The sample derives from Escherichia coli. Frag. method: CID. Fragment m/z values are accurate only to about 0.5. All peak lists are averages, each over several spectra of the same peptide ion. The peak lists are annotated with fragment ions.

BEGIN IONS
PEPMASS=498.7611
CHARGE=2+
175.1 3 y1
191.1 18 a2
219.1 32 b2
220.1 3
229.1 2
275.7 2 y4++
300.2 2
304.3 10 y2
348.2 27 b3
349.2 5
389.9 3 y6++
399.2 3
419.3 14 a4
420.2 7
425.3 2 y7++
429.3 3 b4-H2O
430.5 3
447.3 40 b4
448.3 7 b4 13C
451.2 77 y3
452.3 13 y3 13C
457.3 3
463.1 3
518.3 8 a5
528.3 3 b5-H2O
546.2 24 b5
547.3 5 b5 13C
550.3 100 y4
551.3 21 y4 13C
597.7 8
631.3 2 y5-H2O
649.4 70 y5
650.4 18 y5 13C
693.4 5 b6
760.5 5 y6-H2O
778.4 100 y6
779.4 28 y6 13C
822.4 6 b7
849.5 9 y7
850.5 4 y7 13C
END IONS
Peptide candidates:
1. FAEVVFER, high
Mods: none
Elemental formula: C47H69N11O13
Explained intensity: 94%
Bonds covered: 7 of 7
Source protein: 6-phospho-beta-glucosidase BglA (bglA, Q46829)
Protein's organism: Escherichia coli